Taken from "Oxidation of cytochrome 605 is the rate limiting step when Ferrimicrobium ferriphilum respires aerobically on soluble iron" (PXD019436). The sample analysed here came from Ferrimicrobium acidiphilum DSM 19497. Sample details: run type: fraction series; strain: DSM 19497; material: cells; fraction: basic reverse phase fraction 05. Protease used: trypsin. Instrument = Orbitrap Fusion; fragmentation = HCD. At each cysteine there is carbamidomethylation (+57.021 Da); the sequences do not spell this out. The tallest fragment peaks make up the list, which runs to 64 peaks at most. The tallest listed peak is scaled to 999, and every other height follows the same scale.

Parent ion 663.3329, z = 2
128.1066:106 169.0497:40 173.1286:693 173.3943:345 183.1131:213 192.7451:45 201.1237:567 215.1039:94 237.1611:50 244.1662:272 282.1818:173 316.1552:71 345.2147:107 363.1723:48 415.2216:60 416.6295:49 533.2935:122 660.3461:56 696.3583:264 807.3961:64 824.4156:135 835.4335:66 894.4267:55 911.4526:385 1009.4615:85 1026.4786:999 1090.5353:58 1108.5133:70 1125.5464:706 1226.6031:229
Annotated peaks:
244.1662: y2
345.2147: y3
533.2935: y5
696.3583: y6
824.4156: y7
911.4526: y8
1026.4786: y9
1125.5464: y10
1226.6031: y11
201.1237: b2
415.2216: b4
894.4267: b8
807.3961: y7-17
1009.4615: y9-17
1108.5133: y10-17
183.1131: b2-18
282.1818: b3-18
173.1286: a2
215.1039: int VD
Best hit: VTVDSQYTSTPK
P(correct): 99%
Not ruled out: none
Elemental formula: C57H92N14O22
Monoisotopic mass: 1324.6511 Da
Precursor error: +0.1 ppm
Backbone bonds with an ion: 10 of 11
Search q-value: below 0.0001
Protein's organism: Ferrimicrobium acidiphilum
Neutral mass: 1324.651 Da
Order not shown by the fragments: P11-K12